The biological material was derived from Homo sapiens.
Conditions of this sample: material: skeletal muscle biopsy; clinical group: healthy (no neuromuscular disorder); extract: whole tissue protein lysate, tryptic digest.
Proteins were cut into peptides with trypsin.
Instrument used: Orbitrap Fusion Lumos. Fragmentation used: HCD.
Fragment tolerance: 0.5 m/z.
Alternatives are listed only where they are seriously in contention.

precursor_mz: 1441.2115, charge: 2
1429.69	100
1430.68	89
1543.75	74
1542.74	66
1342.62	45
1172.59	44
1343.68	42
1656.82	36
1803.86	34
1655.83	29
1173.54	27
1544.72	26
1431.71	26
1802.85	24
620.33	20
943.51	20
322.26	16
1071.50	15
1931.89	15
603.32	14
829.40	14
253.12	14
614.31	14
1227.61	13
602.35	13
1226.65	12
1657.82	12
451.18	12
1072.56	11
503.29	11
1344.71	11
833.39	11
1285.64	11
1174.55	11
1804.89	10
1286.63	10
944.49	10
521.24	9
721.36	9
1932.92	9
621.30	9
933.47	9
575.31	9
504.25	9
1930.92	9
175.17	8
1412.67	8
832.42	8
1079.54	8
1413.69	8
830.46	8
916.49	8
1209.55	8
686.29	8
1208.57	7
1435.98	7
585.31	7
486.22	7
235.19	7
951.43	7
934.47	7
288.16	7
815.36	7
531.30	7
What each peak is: 175.17 (y1 +R); 322.26 (y2 +F); 451.18 (y3 +E); 614.31 (y4 +Y); 829.40 (y6 +SQ); 943.51 (y7 +N); 1071.50 (y8 +Q); 1172.59 (y9 +T); 1285.64 (y10 +L); 1342.62 (y11 +G); 1429.69 (y12 +S); 1542.74 (y13 +I); 1655.83 (y14 +I); 1802.85 (y15 +F); 1930.92 (y16 +Q); 521.24 (b5); 620.33 (b6 +V); 721.36 (b7 +T); 951.43 (b9 +ET); 1079.54 (b10 +Q); 1226.65 (b11 +F); 1412.67 (y12-NH3); 288.16 (b3-H2O); 503.29 (b5-H2O); 602.35 (b6-H2O); 603.32 (b6-NH3); 832.42 (b8-H2O); 833.39 (b8-NH3); 933.47 (b9-H2O); 1208.57 (b11-H2O); 1209.55 (b11-NH3); 621.30 (b6+i); 830.46 (y6+i); 944.49 (y7+i); 1072.56 (y8+i); 1173.54 (y9+i); 1286.63 (y10+i); 1343.68 (y11+i); 1413.69 (y12-NH3+i); 1430.68 (y12+i); 1543.75 (y13+i); 1656.82 (y14+i)
Best match: ASFTNVTETQFIISGLTQNSQYEFR
ID confidence: near certain, 99%
PTMs: none | Cleavages seen: 18 of 24 | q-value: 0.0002 | From protein: Titin (TTN, Q8WZ42) | Protein positions: 27744-27768 | Neutral mass: 2880.408 Da | Residues the ladder does not order: A1-N5, E8-T9, S20-Q21